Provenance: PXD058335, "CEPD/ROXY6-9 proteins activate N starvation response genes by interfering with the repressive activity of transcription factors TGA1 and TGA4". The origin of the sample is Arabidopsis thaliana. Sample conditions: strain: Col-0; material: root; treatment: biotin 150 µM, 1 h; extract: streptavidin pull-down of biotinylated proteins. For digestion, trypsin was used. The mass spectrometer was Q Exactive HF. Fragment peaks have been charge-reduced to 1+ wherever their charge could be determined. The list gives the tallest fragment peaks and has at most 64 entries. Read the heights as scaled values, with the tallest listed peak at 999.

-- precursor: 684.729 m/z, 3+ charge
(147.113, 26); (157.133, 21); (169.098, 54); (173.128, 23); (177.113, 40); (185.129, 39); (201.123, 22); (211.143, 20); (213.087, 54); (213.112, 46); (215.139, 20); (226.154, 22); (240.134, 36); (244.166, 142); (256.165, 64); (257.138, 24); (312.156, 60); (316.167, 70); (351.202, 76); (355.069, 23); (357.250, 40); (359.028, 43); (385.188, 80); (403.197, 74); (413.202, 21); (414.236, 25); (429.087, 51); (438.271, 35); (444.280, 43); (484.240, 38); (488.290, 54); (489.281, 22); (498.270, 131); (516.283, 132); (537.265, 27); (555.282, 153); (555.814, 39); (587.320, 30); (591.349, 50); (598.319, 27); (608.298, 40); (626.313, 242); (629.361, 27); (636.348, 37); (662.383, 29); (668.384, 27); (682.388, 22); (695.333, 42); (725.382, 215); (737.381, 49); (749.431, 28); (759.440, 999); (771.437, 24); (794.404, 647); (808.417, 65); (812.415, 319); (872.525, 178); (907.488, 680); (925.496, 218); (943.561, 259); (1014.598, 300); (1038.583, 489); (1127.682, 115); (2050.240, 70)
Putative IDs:
- PDVTAAAVSILAALPAFSLPK (near certain)
Modified residues: none
Molecular formula: C96H158N22O27
Calculated monoisotopic mass: 2051.1667 Da
Matched intensity: 84%
Bonds covered: 19 of 20
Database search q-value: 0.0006
Precursor neutral mass: 2051.165 Da
Residues whose order the peaks leave open: P1-D2
Marked peaks:
759.440 y7
907.488 b10-H2O
794.404 b9-H2O
1038.583 b11
812.415 b9
1014.598 y10
943.561 y9
626.313 b7
925.496 b10
725.382 b8
872.525 y8
555.282 b6
244.166 y2
516.283 int(PAFSL)
1127.682 y11
403.197 int(PAFS)
316.167 int(PAF)
256.165 int(LAA)
312.156 b3
213.087 b2
169.098 int(PA)
591.349 y5
444.280 y4
357.250 y3
608.298 b7-H2O
185.129 int(LA)
484.240 b5
662.383 y6
598.319 a7
537.265 b6-H2O
147.113 y1
173.128 int(VT-CO)
226.154 y2-H2O
201.123 int(VT)
413.202 b4
157.133 int(LA-CO)
211.143 int(LP)